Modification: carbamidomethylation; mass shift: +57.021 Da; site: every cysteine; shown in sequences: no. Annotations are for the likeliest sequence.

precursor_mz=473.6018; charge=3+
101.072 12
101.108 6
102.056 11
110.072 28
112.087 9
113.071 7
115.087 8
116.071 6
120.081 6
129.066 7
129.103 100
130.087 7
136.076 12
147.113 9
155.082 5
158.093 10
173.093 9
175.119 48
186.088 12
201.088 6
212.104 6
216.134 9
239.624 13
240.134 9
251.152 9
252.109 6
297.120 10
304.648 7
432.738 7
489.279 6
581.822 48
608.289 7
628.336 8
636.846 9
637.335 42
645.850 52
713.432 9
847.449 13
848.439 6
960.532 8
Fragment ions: 101.07 -> Q immonium; 101.11 -> a1; 112.09 -> R-NH3 immonium; 120.08 -> b2-H2O(2+); 136.08 -> Y immonium; 158.09 -> y1-NH3; 175.12 -> y1; 186.09 -> int QG; 240.13 -> b2-NH3; 432.74 -> y7(2+); 489.28 -> y8(2+); 581.82 -> y10(2+); 636.85 -> y11-H2O(2+); 637.34 -> y5; 645.85 -> y11(2+); 847.45 -> y7-NH3; 960.53 -> y8-NH3
Sequence: KQGQIARPTYTR (very strong, 99%)
Molecular formula: C61H103N21O18
Source protein: Uncharacterized protein (NCU02972, Q1K949)
Taxon: Neurospora crassa
Measured neutral mass: 1417.784 Da

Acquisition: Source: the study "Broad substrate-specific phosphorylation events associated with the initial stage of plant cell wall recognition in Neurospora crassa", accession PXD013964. The specimen is from Neurospora crassa. Sample conditions: strain: FGSC 2489; genotype: wild type; medium: Vogel's salts, pre-grown on 2% sucrose; treatment: D-xylose; dose: 2 mM; time: 2 minute. Peptides were generated by digestion with trypsin. Instrument for these spectra: Q Exactive.